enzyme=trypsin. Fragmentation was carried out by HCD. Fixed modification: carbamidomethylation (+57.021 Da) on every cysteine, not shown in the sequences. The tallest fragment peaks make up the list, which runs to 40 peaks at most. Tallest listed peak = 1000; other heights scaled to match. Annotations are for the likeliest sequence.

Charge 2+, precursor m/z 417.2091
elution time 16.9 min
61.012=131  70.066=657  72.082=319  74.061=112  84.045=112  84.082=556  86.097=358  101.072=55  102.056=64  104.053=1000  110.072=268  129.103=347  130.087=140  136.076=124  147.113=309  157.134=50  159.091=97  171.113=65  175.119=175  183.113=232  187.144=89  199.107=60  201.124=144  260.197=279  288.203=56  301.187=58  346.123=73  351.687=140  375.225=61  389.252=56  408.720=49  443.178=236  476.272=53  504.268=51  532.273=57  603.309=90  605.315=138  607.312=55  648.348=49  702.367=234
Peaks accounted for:
- Imm-P, 70.066
- Imm-T, 74.061
- Imm-E-H2O, 84.045
- Imm-K-NH3, 84.082
- Imm-L/I, 86.097
- Imm-E, 102.056
- Imm-M, 104.053
- y1-H2O, 129.103
- y1-NH3, 130.087
- y1, 147.113
- int(PT-CO), 171.113
- int(PT), 199.107
- y2, 260.197
- int(TED), 346.123
- y6^2, 351.687
- y3, 375.225
- int(PTED), 443.178
- y4, 504.268
- y5, 605.315
- y6, 702.367
Proposed peptides:
#1 MPTEDLK (confidence 99%)
Modifications: none
Precursor mass error: +4.3 ppm
Matched intensity: 69%
Bonds covered: 6 of 6
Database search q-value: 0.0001
Observed mass: 832.404 Da